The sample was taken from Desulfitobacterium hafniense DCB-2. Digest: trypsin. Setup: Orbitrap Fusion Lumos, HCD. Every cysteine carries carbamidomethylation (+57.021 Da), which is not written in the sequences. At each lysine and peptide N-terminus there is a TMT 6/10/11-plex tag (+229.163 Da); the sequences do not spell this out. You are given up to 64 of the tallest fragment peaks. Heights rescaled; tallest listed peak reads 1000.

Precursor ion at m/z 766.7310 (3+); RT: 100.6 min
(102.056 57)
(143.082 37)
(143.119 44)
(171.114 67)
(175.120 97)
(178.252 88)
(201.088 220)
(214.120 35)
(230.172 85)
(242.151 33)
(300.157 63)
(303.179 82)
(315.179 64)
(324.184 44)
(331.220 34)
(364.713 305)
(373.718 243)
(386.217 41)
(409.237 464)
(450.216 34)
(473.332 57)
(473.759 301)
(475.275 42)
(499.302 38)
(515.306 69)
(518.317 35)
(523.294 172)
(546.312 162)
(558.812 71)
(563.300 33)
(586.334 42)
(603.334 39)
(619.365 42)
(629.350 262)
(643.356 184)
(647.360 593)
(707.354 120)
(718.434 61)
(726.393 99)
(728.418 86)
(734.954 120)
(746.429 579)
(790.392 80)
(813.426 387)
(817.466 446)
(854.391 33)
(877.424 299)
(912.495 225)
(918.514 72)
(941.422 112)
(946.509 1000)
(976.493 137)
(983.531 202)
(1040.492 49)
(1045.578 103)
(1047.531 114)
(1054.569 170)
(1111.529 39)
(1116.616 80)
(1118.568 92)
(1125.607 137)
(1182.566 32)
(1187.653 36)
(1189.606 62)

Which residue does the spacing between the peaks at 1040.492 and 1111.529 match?
The gap is 71.037, which matches alanine (A), residue mass 71.037.

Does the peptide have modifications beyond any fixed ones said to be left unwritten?
Yes, it carries oxidation on M15 and oxidation on M19.

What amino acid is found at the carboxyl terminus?
Arginine [R].

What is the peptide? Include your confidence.
TSGATVAEVAAAVSM[Oxidation]GSLM[Oxidation]GAR
ID confidence: 0.99

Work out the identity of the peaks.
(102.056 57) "immonium E"
(143.082 37) "internal-AA"
(143.119 44) "internal-VA-28"
(171.114 67) "internal-VA"
(175.120 97) "y1"
(178.252 88) "?"
(201.088 220) "internal-AE"
(214.120 35) "internal-AAA"
(230.172 85) "intact tag"
(242.151 33) "internal-VAA"
(300.157 63) "internal-VAE"
(303.179 82) "y3"
(315.179 64) "?"
(324.184 44) "?"
(331.220 34) "b1"
(364.713 305) "?"
(373.718 243) "?"
(386.217 41) "y4-64"
(409.237 464) "?"
(450.216 34) "y4"
(473.332 57) "?"
(473.759 301) "?"
(475.275 42) "b3"
(499.302 38) "y5-64"
(515.306 69) "?"
(518.317 35) "a4"
(523.294 172) "?"
(546.312 162) "b4"
(558.812 71) "?"
(563.300 33) "y5"
(586.334 42) "y6-64"
(603.334 39) "?"
(619.365 42) "a5"
(629.350 262) "b5-18"
(643.356 184) "y7-64"
(647.360 593) "b5"
(707.354 120) "y7"
(718.434 61) "a6"
(726.393 99) "?"
(728.418 86) "b6-18"
(734.954 120) "?"
(746.429 579) "b6"
(790.392 80) "y8-64"
(813.426 387) "?"
(817.466 446) "b7"
(854.391 33) "y8"
(877.424 299) "y9-64"
(912.495 225) "?"
(918.514 72) "a8"
(941.422 112) "y9"
(946.509 1000) "b8"
(976.493 137) "y10-64"
(983.531 202) "?"
(1040.492 49) "y10"
(1045.578 103) "b9"
(1047.531 114) "y11-64"
(1054.569 170) "?"
(1111.529 39) "y11"
(1116.616 80) "b10"
(1118.568 92) "y12-64"
(1125.607 137) "?"
(1182.566 32) "y12"
(1187.653 36) "b11"
(1189.606 62) "y13-64"

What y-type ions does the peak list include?
y1, y3, y4, y5, y7, y8, y9, y10, y11 and y12.

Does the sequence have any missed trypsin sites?
Zero.

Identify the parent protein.
Dak phosphatase (Dhaf_3837, B8FS65), residues 63 to 84.